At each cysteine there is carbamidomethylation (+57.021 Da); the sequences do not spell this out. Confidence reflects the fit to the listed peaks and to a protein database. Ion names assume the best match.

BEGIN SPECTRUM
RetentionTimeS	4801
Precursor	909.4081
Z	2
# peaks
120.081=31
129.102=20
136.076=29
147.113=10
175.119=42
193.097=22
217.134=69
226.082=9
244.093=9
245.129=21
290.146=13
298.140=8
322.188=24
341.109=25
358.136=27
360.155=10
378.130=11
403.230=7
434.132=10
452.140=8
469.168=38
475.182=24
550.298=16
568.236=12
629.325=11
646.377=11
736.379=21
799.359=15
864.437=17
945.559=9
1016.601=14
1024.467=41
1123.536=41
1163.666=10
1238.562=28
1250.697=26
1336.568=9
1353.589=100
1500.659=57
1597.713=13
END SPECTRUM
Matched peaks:
175.119  y1 +R
290.146  y2 +D
403.230  y3 +I
550.298  y4 +F
736.379  y5 +W
864.437  y6 +Q
1024.467  y7 +C
1123.536  y8 +V
1238.562  y9 +D
1353.589  y10 +N[Deamidated]
1500.659  y11 +F
1597.713  y12 +P
799.359  y12^2
1336.568  y10-NH3
193.097  a2
217.134  internal-PF-CO
245.129  internal-PF
360.155  internal-PFN[Deamidated]
378.130  internal-FN[Deamidated]D
475.182  internal-PFN[Deamidated]D
120.081  imm(F)
136.076  imm(Y)
Putative IDs:
* GYPFN[Deamidated]DVCQWFIDR | probable
Modified residues: deamidation on N5 | Bond coverage: 12 of 13 | Source protein: Sarcalumenin (SRL, Q86TD4) | Organism: Homo sapiens | Neutral mass: 1816.802 Da

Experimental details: Source organism: Homo sapiens. The sample: clinical group: histologically normal; time: adult; material: heart; extract: basic reversed-phase peptide fractionation; method: basic reversed-phase fractionation, LTQ Orbitrap Elite; fraction: 18. Enzymatic digestion was performed using trypsin. Fragmentation type: HCD.